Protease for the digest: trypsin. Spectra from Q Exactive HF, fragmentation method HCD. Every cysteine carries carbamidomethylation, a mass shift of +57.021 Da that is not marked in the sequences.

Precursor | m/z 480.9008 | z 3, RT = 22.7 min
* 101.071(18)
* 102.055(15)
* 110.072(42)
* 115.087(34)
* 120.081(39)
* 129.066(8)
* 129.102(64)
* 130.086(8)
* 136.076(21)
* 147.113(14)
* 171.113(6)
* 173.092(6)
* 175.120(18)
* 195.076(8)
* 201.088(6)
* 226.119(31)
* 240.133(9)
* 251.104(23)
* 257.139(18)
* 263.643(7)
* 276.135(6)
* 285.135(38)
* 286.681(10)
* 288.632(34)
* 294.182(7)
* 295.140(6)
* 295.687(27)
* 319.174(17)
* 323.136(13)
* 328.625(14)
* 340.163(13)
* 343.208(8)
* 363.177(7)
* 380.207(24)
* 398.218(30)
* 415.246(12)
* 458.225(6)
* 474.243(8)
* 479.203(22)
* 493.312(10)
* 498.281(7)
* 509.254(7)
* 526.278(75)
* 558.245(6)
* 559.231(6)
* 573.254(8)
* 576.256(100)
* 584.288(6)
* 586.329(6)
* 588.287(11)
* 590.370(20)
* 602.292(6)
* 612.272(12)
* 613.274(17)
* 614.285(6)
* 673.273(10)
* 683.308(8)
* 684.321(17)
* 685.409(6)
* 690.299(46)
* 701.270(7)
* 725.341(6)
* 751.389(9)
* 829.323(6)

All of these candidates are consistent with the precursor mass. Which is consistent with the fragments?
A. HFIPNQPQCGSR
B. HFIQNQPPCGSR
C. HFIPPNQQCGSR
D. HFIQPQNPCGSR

(D)
Matches among the b and y ions: 5 for A, 9 for B, 5 for C and 11 for D.

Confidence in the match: 0.90
Peak annotations: 101.071 imm(Q), 110.072 imm(H), 120.081 imm(F), 175.120 y1, 226.119 int. QP, 257.139 a2, 263.643 b4++, 285.135 b2, 288.632 y5++, 319.174 y3, 340.163 int. PQN, 380.207 b3-H2O, 398.218 b3, 479.203 y4, 498.281 a4, 509.254 b4-NH3, 526.278 b4, 558.245 y5-H2O, 559.231 y5-NH3, 576.256 y5, 673.273 y6-NH3, 690.299 y6, 751.389 b6